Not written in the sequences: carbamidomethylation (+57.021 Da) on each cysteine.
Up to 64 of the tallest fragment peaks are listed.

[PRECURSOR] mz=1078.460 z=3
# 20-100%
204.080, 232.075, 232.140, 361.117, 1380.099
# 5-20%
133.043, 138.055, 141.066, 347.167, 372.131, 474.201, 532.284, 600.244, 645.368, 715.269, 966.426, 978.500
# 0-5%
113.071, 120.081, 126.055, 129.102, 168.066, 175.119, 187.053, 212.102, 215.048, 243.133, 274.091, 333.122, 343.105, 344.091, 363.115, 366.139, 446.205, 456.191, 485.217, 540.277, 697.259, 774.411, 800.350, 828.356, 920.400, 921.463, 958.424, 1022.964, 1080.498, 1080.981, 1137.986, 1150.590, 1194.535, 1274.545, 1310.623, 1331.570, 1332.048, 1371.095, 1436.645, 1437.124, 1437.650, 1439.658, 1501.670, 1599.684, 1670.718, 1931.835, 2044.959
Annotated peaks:
  120.081 immonium F
  133.043 a1
  175.119 y1
  204.080 a2
  212.102 internal PN
  232.075 b2
  232.140 y2
  243.133 internal EL
  333.122 a3
  343.105 b3-18
  347.167 y3
  361.117 b3
  372.131 internal PNC
  446.205 a4
  456.191 b4-18
  474.201 b4
  485.217 internal LPNC
  532.284 y5
  540.277 y10^2+
  600.244 internal PNCLD
  645.368 y6
  715.269 internal PNCLDD
  774.411 y7
  800.350 y14^2+
  958.424 b8
  966.426 y18^2+
  978.500 y9
  1022.964 y19^2+
  1137.986 y21^2+
  1150.590 y11
  1194.535 y22^2+
  1274.545 y23^2+
  1310.623 y12
  1331.570 y24^2+
  1371.095 y25-18^2+
  1380.099 y25^2+
  1436.645 y26^2+
  1439.658 y13
  1599.684 y14
  1670.718 y15
  1931.835 y18
Top hit: CAELPNCLDDLGGFACECATGFELGKDGR as its M+1 isotope (moderate, 80%); or CAELPN(+0.98)CLDDLGGFACECATGFELGKDGR (very weak, 10%)
The extra dalton could be deamidation or an isotope peak.
Source protein: C-type lectin domain family 14 member A (CLEC14A, Q86T13)
Location: 256-284
Taxon: Homo sapiens
Observed mass: 3232.358 Da (M+1 peak)

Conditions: The origin of the sample is Homo sapiens. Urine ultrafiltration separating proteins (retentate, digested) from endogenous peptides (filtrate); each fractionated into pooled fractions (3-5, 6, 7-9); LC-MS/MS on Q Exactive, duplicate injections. Recorded for this sample: material: urine; clinical group: healthy; extract: protein fraction (ultrafiltration retentate, digested); fraction: fraction 6; method: LC-MS/MS, Q Exactive. The experiment used HCD for fragmentation.